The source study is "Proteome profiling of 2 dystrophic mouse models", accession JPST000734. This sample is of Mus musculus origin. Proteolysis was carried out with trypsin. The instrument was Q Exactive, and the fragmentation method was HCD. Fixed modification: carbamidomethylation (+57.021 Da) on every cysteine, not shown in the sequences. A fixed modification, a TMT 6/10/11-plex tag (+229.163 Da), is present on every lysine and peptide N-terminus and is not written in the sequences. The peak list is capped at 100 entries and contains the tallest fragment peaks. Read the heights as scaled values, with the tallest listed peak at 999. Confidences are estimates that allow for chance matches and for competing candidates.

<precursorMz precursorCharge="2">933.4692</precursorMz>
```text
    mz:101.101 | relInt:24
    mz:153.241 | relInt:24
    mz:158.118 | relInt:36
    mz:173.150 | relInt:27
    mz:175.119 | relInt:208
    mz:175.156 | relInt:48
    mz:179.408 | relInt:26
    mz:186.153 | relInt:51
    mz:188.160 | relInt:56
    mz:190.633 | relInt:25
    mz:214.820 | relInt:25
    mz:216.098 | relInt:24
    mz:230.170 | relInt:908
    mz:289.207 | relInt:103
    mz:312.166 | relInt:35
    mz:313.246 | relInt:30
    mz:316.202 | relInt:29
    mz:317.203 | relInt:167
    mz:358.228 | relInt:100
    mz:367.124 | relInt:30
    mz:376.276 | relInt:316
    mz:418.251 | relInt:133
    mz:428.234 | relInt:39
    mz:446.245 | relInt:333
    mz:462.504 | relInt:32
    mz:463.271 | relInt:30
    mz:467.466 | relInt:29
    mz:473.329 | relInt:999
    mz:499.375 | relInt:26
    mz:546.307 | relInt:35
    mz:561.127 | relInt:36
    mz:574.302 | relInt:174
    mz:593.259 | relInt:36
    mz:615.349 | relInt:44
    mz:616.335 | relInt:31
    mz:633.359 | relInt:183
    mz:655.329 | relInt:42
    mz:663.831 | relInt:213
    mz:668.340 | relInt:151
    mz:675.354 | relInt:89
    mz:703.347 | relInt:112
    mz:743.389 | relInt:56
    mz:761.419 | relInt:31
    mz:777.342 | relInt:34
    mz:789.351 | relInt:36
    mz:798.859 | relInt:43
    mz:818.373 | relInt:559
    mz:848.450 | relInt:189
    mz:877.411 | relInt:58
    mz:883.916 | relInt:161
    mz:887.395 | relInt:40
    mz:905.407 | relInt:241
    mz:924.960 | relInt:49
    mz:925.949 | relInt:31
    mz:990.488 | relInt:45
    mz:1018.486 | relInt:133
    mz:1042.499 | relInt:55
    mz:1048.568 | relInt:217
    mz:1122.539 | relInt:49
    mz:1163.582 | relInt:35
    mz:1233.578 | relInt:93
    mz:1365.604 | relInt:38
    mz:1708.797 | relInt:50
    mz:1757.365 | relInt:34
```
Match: SEQEDSLSQCPK
Confidence: firm
Modified residues: only the fixed ones | Chemical formula: C71[13C]8H130N18[15N]2O29S | Calculated mass: 1864.9242 Da | Precursor error: -0.2 ppm | Matched intensity: 73% | Bonds covered: 11 of 11 | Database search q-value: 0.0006 | Protein match: Alpha-protein kinase 3 (Alpk3, Q924C5) | Taxon: Mus musculus | Measured neutral mass: 1864.924 Da
Assignments: {"y1": 376.276, "y2": 473.329, "y3": 633.359, "y4": 761.419, "y5": 848.450, "y7": 1048.568, "b1": 317.203, "b2": 446.245, "b3": 574.302, "b4": 703.347, "b5": 818.373, "b6": 905.407, "b7": 1018.486, "b9": 1233.578, "y3-H2O": 615.349, "y3-NH3": 616.335, "b2-H2O": 428.234, "b6-H2O": 887.395, "a1": 289.207, "a2": 418.251, "a3": 546.307, "a4": 675.354, "a6": 877.411, "a7": 990.488, "parent-NH3^2+": 924.960, "internal SQ": 216.098, "tag ion": 230.170}